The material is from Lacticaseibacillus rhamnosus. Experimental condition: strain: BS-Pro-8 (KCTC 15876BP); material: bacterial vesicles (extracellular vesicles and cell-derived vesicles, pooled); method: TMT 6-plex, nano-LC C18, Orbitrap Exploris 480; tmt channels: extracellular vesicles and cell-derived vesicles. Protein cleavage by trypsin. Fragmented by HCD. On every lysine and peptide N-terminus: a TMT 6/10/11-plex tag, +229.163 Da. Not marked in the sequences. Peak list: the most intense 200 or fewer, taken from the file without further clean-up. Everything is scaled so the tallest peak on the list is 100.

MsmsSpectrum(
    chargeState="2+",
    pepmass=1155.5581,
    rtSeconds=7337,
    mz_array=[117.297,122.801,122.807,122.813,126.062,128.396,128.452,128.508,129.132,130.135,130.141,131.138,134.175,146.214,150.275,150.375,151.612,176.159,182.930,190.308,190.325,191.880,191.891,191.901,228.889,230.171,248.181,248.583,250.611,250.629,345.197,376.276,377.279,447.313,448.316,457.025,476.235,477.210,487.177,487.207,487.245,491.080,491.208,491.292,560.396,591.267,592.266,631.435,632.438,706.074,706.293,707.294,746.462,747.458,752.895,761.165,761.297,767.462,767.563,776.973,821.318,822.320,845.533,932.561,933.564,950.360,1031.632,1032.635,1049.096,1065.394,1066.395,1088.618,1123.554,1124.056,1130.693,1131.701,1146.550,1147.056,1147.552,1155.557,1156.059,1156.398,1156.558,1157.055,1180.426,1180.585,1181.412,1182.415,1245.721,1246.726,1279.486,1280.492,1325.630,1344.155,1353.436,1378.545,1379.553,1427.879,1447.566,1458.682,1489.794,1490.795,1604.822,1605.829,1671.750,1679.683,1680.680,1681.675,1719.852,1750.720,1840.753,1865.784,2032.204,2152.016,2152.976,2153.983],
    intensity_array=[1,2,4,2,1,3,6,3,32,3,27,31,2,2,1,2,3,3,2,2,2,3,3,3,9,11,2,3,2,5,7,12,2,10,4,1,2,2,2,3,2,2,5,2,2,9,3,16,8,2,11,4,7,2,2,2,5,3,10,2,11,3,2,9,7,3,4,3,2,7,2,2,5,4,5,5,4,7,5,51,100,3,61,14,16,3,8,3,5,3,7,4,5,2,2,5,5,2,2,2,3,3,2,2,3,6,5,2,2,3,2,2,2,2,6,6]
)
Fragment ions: 376.276 y1, 447.313 y2, 560.396 y3, 631.435 y4, 746.462 y5, 845.533 y6, 932.561 y7, 1031.632 y8, 1130.693 y9, 1245.721 y10, 1489.794 y12, 1604.822 y13, 1719.852 y14, 345.197 b1, 476.235 b2, 591.267 b3, 706.293 b4, 821.318 b5, 950.360 b6, 1065.394 b7, 1180.426 b8, 1279.486 b9, 1378.545 b10, 1679.683 b13, 1750.720 b14, 1447.566 b11-18, 1146.550 p-18^2, 1147.056 p-17^2, 1155.557 p^2, 230.171 intact tag, 129.132 tag reporter, 130.135 tag reporter, 130.141 tag reporter, 131.138 tag reporter, 377.279 y1+i, 448.316 y2+i, 592.266 b3+i, 632.438 y4+i, 707.294 b4+i, 822.320 b5+i, 933.564 y7+i, 1032.635 y8+i, 1066.395 b7+i, 1131.701 y9+i, 1147.552 p-17^2+i, 1156.059 p^2+i, 1156.558 p^2+2i, 1157.055 p^2+3i, 1246.726 y10+i, 1280.492 b9+i, 1379.553 b10+i, 1490.795 y12+i, 1605.829 y13+i, 1680.680 b13+i, 1681.675 b13+2i
Rank 1: DMDDDEDDVVSVDALAK
Confidence: 0.99
Precursor mass error: +1.3 ppm
Intensity explained: 76%
Bond coverage: 16 of 16
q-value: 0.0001
Protein match: DNA-directed RNA polymerase subunit beta (rpoB, A0AAQ2MYH5)
Location: 1153-1169
Order taken from the database: none